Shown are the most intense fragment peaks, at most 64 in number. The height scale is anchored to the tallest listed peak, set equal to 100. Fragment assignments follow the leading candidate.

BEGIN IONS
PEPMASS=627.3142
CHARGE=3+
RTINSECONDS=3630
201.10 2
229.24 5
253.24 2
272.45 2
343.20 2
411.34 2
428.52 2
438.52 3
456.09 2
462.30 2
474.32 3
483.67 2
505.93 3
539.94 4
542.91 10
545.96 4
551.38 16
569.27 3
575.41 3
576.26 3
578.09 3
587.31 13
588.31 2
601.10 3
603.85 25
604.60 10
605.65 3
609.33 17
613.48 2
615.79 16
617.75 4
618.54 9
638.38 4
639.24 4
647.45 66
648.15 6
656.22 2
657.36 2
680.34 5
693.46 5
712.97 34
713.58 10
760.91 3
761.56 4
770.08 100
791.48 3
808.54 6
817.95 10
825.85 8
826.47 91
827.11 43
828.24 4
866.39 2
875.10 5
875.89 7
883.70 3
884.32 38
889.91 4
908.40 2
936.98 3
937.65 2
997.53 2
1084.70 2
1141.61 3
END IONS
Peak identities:
| m/z | ion |
|---|---|
| 428.52 | y3 |
| 575.41 | y9 2+ |
| 603.85 | y10 2+ |
| 647.45 | y11 2+ |
| 712.97 | y12 2+ |
| 770.08 | y13 2+ |
| 826.47 | y14 2+ |
| 551.38 | y14 3+ |
| 884.32 | y15 2+ |
| 229.24 | b2 |
| 587.31 | b5 |
| 411.34 | y3-NH3 |
| 569.27 | b5-H2O |
| 588.31 | b5 isotope |
Best match: IDINMSGFNETDDLK[Label:13C(6)]R[Label:13C(6)]
Certainty: 99%
Precursor error: +1.2 ppm
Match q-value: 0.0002
From protein: Plastin-3 (Pls3, Q99K51)
Position in protein: 321-336

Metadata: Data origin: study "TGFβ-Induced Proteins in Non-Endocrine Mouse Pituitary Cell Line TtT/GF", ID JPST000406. The sample analysed here came from Mus musculus. Experimental condition: strain: TtT/GF; material: cultured cells; silac mix: vehicle (light) and SB431542 TGFβ receptor I inhibitor (heavy); fraction: fraction 3. For digestion, trypsin was used. Note that the instrument was LTQ Orbitrap. Fragment m/z values are accurate only to about 0.5.